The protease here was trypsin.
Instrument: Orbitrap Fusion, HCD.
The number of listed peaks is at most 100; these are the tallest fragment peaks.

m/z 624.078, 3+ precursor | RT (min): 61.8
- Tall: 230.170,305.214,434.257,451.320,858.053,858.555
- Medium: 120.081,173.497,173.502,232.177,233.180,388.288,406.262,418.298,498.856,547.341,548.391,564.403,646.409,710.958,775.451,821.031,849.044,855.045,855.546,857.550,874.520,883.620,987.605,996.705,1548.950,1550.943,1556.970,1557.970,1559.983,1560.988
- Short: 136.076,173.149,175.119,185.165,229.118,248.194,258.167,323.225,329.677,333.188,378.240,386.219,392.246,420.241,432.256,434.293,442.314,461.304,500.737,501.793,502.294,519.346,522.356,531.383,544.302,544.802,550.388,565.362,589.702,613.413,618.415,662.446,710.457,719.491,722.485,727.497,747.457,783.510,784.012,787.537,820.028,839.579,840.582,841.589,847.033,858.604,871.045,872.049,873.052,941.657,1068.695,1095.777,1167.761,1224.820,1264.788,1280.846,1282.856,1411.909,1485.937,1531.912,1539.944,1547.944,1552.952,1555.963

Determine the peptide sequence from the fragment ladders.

The neutral mass calculated from the precursor m/z 624.078 and charge 3+ is 1869.212 Da.

y series (read from the C-terminus; start 19.018, water plus a proton):
y1 451.320: +432.302 = K(+304.21)
y2 883.620: +432.300 = K(+304.21)
y3 996.705: +113.085 = L/I
y4 1095.777: +99.072 = V
y5 1224.820: +129.043 = E
Delta (MH+ - last y): 645.40 = a gap, left open

b series, N-terminal residue first, counted from a proton (1.007):
b1 434.257: +433.250 = E with the terminal +304.21
b2 547.341: +113.084 = L/I
b3 646.409: +99.068 = V
b4 775.451: +129.042 = E
b5 874.520: +99.069 = V
b6 987.605: +113.085 = L/I
Difference between MH+ less water and the last b ion: 864.60 = maybe K(+304.21) + K(+304.21)

The peptide matched here is (tmtpro)-ELVEVIK(tmtpro)K(tmtpro); its mass is calculated as 1869.212 Da. Note that the steps do not separate L from I.

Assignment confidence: 0.99
Matched peaks:
ion	m/z
y1	451.320
cleaved tag	305.214
b1	434.257
b4	775.451
b2	547.341
b3	646.409
b5	874.520
a1	406.262
b6	987.605
y3	996.705
b7++ isotope	710.958
y2	883.620
y4++	548.391
y3++	498.856
b7++	710.457
y6++	662.446
a3	618.415
y5	1224.820
a4	747.457
y2++	442.314
a2	519.346
y1-NH3	434.293
y4	1095.777